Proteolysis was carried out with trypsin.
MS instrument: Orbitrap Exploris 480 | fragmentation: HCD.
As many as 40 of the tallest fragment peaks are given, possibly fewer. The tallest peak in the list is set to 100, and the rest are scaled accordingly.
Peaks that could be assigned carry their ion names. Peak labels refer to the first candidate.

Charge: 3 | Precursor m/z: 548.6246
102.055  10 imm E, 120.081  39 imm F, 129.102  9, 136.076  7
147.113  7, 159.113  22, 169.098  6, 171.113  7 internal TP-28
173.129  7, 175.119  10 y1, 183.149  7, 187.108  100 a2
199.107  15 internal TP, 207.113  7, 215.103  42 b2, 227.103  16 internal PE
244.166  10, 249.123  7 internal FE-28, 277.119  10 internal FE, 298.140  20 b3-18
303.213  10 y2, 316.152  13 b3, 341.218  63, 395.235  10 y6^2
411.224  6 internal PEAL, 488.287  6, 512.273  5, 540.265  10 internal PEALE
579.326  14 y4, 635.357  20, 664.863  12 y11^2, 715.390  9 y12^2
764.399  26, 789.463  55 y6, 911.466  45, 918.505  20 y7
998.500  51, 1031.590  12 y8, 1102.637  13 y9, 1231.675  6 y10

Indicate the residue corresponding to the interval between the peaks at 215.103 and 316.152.
The match is threonine (T): gap 101.049, residue mass 101.048.

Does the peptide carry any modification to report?
No, none.

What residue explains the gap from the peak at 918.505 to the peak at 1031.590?
The distance between the peaks is 113.085, which fits the residue mass of leucine or isoleucine (L/I), 113.084.

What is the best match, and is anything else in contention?
DVTPEALEPLFEKR, 99%
Probable co-eluting peptide: VSFEFFPPK [z=2] - y1 147.113, y2 244.166, y3 341.218, y4 488.287, y5 635.357, y6 764.399, y7 911.466, y8 998.500